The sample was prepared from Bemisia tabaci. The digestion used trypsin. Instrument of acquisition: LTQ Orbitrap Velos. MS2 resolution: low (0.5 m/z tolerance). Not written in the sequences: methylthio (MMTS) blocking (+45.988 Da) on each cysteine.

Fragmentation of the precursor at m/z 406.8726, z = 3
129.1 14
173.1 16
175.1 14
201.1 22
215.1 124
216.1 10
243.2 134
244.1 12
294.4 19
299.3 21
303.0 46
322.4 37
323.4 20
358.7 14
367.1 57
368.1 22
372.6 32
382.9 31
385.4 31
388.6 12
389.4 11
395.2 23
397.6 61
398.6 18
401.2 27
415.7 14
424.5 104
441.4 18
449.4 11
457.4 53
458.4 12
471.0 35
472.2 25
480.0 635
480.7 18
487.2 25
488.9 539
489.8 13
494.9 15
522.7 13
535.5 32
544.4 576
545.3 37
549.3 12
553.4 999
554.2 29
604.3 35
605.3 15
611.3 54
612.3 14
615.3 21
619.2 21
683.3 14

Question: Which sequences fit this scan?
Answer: IEEDKFYFK, probability 0.90

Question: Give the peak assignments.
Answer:
mz,ion
553.4,y8 2+
480.0,y7-H2O 2+
544.4,y8-H2O 2+
488.9,y7 2+
243.2,b2
215.1,a2
424.5,y6 2+
457.4,y3
604.3,y4
487.2,b4
615.3,b5
605.3,y4 isotope
458.4,y3 isotope

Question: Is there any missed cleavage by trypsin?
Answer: 1 missed: after K5.